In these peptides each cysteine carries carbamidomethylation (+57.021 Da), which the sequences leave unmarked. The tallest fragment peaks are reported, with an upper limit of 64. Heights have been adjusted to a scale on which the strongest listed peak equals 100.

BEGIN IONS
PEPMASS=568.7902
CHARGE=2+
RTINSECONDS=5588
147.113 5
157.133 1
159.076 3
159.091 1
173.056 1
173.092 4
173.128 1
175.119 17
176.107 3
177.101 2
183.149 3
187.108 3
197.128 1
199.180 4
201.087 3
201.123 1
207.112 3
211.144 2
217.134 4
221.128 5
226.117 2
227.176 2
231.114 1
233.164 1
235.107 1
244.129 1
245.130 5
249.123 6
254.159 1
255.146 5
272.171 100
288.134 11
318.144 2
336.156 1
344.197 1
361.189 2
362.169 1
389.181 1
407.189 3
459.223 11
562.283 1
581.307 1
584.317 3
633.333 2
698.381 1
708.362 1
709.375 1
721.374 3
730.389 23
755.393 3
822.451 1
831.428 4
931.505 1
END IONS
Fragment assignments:
272.17: y2
730.39: y6
175.12: y1
459.22: int. PFVD
288.13: b3-18
249.12: int. FT
255.15: y2-17
245.13: int. PF
221.13: int. FT-28
217.13: int. PF-28
831.43: y7
159.08: b2
207.11: int. SF-28
407.19: b4
633.33: y5
318.14: int. SFT-18
344.20: int. PFV
336.16: int. SFT
254.16: y2-18
389.18: b4-18
235.11: int. SF
231.11: int. FT-18
362.17: int. FVD
Candidate: ASFTPFVDPR (0.99)
Mods: none | Precursor error: -0.3 ppm | Matched intensity: 77% | Neutral mass: 1135.566 Da

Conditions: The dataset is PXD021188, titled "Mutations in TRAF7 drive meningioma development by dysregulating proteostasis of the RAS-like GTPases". Sampled organism(s): Homo sapiens. The peptides come from proteins digested with trypsin. Mass spectrometer used: Q Exactive HF.